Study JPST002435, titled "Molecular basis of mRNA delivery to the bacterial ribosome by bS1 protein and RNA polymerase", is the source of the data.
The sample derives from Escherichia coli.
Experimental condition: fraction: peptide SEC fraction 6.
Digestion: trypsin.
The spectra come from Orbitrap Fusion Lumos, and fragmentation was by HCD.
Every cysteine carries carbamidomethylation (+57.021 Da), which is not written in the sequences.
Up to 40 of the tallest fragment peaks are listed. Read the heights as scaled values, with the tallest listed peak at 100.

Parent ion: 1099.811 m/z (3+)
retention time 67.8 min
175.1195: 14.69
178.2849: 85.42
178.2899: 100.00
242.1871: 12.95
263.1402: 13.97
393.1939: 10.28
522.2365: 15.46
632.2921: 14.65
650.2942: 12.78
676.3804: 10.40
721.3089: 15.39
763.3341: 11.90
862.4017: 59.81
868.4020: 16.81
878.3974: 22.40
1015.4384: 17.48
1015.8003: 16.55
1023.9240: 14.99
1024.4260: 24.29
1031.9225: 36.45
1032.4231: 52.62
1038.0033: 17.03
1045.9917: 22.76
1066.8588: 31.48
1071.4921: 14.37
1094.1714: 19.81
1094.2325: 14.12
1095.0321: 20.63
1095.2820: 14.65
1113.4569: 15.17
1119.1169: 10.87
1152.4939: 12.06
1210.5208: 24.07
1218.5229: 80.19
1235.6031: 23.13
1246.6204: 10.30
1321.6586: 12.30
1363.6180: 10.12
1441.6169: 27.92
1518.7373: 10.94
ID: VGCMLAMVPLYPYSCNPDDVM(ox)FAQESMR
Conf.: 0.90
Could also be: n/a
PTMs: oxidation on M21
Elemental formula: C141H217N35O44S6
Calculated monoisotopic mass: 3296.4143 Da
Matched intensity: 44%
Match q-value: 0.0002
From protein: 6-phospho-beta-glucosidase BglA (bglA, Q46829)
Organism: Escherichia coli
Precursor neutral mass: 3296.411 Da
Peak identities:
  175.1195 y1
  393.1939 y3
  522.2365 y4
  632.2921 b6
  650.2942 y5
  721.3089 y12^2+
  763.3341 b7
  862.4017 b8
  868.4020 y7
  1015.4384 y8
  1031.9225 y17^2+
  1032.4231 y17^2+ iso1
  1113.4569 y18^2+
  1218.5229 y20^2+
  1235.6031 b11
  1441.6169 y12